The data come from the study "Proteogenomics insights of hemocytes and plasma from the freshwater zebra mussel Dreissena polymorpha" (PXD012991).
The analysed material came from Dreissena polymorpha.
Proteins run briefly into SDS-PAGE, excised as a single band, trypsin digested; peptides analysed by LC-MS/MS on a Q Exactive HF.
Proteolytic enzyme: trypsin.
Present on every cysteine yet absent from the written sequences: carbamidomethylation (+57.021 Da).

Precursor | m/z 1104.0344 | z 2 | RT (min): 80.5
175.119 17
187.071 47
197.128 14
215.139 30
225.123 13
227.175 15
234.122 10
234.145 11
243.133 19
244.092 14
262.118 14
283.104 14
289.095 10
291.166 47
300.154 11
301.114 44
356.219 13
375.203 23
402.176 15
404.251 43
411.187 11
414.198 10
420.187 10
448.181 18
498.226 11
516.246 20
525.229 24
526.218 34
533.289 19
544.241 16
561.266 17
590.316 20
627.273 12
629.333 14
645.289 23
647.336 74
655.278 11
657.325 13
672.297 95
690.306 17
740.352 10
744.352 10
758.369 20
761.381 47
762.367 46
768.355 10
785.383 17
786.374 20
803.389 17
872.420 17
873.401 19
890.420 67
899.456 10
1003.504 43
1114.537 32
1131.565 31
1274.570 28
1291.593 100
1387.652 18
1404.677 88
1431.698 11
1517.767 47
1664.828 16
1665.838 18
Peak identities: y2 (234.145), y3 (291.166), y4 (404.251), y5 (533.289), y6 (590.316), y7 (647.336), y8 (761.381), y9 (890.420), y10 (1003.504), y11 (1131.565), y12 (1291.593), y13 (1404.677), y14 (1517.767), y15 (1664.828), b2 (243.133), b3 (300.154), b6 (690.306), b7 (803.389), y7-H2O (629.333), y8-NH3 (744.352), y9-H2O (872.420), y9-NH3 (873.401), y11-NH3 (1114.537), y12-NH3 (1274.570), y13-NH3 (1387.652), b2-H2O (225.123), b4-H2O (411.187), b5-H2O (525.229), b5-NH3 (526.218), b6-H2O (672.297), b7-H2O (785.383), b7-NH3 (786.374), b8-NH3 (899.456), a2 (215.139), internal GE (187.071), internal LL (227.175), internal NF-CO (234.122), internal EN (244.092), internal NF (262.118), internal GEN-H2O (283.104), internal CQ (289.095), internal GEN (301.114), internal NFL (375.203), internal IGEN (414.198), internal GENF (448.181), y15 13C (1665.838)
Call: EIGENFLLCQIENGGELGSK
Match confidence: confident, 99%
Mods: only the fixed ones
Molecular formula: C94H151N25O34S
Theoretical neutral mass: 2206.0576 Da
Precursor mass error: -1.5 ppm
Bonds covered: 16 of 19
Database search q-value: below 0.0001
Source protein: Pyruvate kinase (DPMN_181123, A0A9D4I507)
Species: Dreissena polymorpha
Precursor neutral mass: 2206.054 Da